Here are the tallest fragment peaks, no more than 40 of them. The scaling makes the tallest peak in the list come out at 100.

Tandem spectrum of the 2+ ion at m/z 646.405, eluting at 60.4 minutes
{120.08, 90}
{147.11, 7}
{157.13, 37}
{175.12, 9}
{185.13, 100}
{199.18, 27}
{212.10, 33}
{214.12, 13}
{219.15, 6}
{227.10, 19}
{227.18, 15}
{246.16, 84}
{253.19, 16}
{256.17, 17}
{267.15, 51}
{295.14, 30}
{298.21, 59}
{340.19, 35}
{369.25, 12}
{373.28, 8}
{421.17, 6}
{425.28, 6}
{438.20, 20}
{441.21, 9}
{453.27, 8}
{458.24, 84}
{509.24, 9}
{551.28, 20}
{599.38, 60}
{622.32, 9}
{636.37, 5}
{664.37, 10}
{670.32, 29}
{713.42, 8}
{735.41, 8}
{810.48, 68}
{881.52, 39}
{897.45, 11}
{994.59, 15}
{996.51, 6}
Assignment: LALIAPNPELLK
Confidence: 99%
Modifications: none
Elemental formula: C61H106N14O16
Calculated monoisotopic mass: 1290.7911 Da
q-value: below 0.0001
Order not fixed by the main ion series: L1-A2, P8-E9
Assigned peaks: 147.11: y1, 373.28: y3, 599.38: y5, 713.42: y6, 810.48: y7, 881.52: y8, 994.59: y9, 185.13: b2, 298.21: b3, 157.13: a2, 340.19: internal PEL, 369.25: internal ALIA, 438.20: internal PNPE, 453.27: internal PELL, 551.28: internal PNPEL, 664.37: internal PNPELL
Probable second peptide in the scan: FFVNLPDPDAR (2+), giving 175.12: y1, 246.16: y2, 295.14: b2, 458.24: y4, 670.32: y6, 897.45: y8, 996.51: y9

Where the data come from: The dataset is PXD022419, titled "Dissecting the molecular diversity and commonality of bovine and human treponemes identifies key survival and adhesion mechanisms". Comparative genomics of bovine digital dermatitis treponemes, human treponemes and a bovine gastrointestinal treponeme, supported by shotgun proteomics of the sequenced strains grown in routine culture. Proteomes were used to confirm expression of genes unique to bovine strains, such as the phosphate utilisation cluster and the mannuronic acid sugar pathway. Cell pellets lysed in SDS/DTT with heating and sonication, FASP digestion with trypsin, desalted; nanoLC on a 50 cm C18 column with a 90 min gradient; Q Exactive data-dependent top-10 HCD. Recorded for this sample: material: cell pellet. Peptides were produced with trypsin as the protease. Tandem mass spectra were obtained on Q Exactive.